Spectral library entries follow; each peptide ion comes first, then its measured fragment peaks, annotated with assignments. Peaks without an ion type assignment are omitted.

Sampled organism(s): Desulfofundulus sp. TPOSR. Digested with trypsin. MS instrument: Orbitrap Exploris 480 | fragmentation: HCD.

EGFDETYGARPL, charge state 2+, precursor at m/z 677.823
102.055 7 a1
120.081 79 F immonium
136.076 16 Y immonium
169.062 13 b2-H2O
187.072 21 b2
229.156 40 y2
245.079 16 internal-DE
263.105 13 internal-FD
316.133 13 b3-H2O
328.118 8 internal-DET-H2O
346.126 7 internal-DET
385.257 19 y3
431.156 32 b4-H2O
449.169 7 b4
456.297 15 y4
513.317 100 y5
560.202 9 b5-H2O
661.252 10 b6-H2O
777.430 99 y7
888.468 11 y8-H2O
906.473 49 y8
1021.505 58 y9
1126.498 9 b10
Confidence: 0.99

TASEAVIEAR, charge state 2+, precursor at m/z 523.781
145.098 74 a2
159.078 5 internal-AS
173.093 47 b2
175.121 10 y1
189.088 8 internal-SE-CO
201.088 7 internal-EA
217.083 17 internal-SE
242.116 7 b3-H2O
246.158 16 y2
260.126 8 b3
270.111 6 internal-ASE-H2O
288.120 14 internal-ASE
371.159 5 b4-H2O
375.202 12 y3
442.197 6 b5-H2O
488.286 41 y4
514.775 9 p-H2O++
587.356 46 y5
658.392 60 y6
787.435 25 y7
874.466 100 y8
945.504 9 y9
Confidence: 0.99